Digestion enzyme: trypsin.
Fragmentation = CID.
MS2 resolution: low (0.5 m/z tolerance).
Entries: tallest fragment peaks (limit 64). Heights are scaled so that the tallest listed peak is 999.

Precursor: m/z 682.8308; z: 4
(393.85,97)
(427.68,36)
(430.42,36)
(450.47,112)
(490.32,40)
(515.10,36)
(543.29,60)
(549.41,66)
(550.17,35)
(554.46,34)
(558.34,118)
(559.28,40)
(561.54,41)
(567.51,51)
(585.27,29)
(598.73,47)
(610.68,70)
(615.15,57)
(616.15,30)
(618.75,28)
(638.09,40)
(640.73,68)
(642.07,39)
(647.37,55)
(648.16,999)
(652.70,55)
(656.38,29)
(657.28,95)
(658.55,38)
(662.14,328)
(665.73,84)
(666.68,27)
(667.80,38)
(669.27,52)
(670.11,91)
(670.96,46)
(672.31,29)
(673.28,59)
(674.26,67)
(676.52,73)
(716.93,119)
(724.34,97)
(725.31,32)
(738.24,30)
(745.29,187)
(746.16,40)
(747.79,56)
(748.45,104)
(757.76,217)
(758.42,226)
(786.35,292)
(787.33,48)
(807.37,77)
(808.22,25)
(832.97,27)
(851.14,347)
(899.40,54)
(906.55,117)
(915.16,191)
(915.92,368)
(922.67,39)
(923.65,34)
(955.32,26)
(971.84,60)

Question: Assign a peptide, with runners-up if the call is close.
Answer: (+229.16)-SLLNEIESVYDEHQEQHSEGR
Match confidence: 0.99

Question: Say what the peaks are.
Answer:
393.85: b(5)++
450.47: b(6)++
543.29: b(3)
558.34: b(8)++
585.27: y(5)
657.28: b(4)
757.76: y(12)++
786.35: b(5)
787.33: b(5) iso1
851.14: y(14)++
899.40: b(6)
906.55: y(15)-H2O++
915.16: y(15)++

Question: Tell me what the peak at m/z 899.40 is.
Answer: mz=899.40; ion=b(6); description=the first 6 residues (SLLNEI), charge 1+

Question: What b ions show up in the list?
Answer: b3, b4, b5, b6 and b8.